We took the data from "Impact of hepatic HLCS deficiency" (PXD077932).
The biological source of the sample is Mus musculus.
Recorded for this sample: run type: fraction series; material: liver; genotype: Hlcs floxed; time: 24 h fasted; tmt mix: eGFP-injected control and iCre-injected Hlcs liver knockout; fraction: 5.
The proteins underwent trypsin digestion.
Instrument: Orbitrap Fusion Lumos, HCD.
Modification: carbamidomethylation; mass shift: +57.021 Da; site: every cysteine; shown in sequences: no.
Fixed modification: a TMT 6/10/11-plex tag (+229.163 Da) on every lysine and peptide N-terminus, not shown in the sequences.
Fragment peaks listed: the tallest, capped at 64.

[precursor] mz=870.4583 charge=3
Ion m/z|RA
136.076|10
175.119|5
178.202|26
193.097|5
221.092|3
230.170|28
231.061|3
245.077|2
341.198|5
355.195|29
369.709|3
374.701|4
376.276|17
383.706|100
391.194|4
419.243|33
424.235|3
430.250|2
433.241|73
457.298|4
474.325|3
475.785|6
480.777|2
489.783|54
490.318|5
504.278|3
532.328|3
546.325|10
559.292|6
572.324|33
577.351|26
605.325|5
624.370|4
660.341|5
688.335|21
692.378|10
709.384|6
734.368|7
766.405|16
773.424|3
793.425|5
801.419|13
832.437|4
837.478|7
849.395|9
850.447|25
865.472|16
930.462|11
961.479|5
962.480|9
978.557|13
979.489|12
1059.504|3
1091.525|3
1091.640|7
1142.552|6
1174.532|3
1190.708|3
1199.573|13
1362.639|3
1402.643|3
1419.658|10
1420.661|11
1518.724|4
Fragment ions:
ion	m/z
y1 +K	376.276
y2 +N	490.318
y3 +S	577.351
y4 +D	692.378
y5 +T	793.425
y6 +G	850.447
y7 +E	979.489
y8 +Y	1142.552
y9 +G	1199.573
y10 +Y	1362.639
y11 +G	1419.658
y12 +V	1518.724
b2 +NL	457.298
b3 +D	572.324
b4 +H	709.384
b4++	355.195
b5 +G	766.405
b5++	383.706
b6 +V	865.472
b6++	433.241
b7 +L	978.557
b7++	489.783
b8 +L	1091.640
b8++	546.325
b9 +V	1190.708
b10++ +G	624.370
y6-H2O	832.437
y7-H2O	961.479
y11-NH3	1402.643
b5-H2O++	374.701
b6-H2O++	424.235
b7-H2O++	480.777
a6	837.478
int GY-CO	193.097
int GY	221.092
imm(Y)	136.076
tag ion	230.170
y11 13C	1420.661
Matches: {"NLDHGVLLVGYGYEGTDSNK": "secure, 99%"}
Modifications: only the fixed ones; Molecular formula: C110[13C]8H183N27[15N]2O37; Monoisotopic mass: 2608.3539 Da; Explained intensity: 75%; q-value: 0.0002; From protein: Procathepsin L (Ctsl, P06797); Location: 273-292; Taxon: Mus musculus; Neutral mass: 2608.353 Da